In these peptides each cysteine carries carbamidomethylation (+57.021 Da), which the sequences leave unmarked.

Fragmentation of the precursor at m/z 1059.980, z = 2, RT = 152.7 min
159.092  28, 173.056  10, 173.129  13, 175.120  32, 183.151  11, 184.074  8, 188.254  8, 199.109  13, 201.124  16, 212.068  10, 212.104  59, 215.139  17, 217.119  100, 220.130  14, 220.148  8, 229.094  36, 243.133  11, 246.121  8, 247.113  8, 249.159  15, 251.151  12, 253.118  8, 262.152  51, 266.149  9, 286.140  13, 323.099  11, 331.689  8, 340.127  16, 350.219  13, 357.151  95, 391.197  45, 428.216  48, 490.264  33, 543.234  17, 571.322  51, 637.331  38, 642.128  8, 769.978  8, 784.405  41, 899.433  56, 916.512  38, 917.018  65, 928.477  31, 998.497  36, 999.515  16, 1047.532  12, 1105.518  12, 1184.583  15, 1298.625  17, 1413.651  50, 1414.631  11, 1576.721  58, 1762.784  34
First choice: NNQWYDNWVDFFVESR
Confidence: very strong, 99%
Modified residues: none
Elemental formula: C98H127N25O29
Theoretical neutral mass: 2117.9232 Da
Backbone bonds with an ion: 14 of 15
Protein match: protein-ribulosamine 3-kinase (NEMVEDRAFT_v1g166358, A7S4K9)
Organism: Nematostella vectensis
Neutral mass: 2117.945 Da
Cleavage: one end was not made by the enzyme
Order not fixed by the main ion series: none
Annotated peaks:
b3: 357.151
y12: 1576.721
y7: 899.433
y2: 262.152
y11: 1413.651
y3: 391.197
y6: 784.405
y5: 637.331
b2: 229.094
y8: 998.497
y13: 1762.784
y4: 490.264
y1: 175.120
imm W: 159.092
y10: 1298.625
b4: 543.234
b3-NH3: 340.127
y9: 1184.583
b2-NH3: 212.068

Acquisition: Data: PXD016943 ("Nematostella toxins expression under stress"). The sample was taken from Nematostella vectensis. Digestion protease: trypsin. Instrument: Q Exactive (fragmentation by HCD).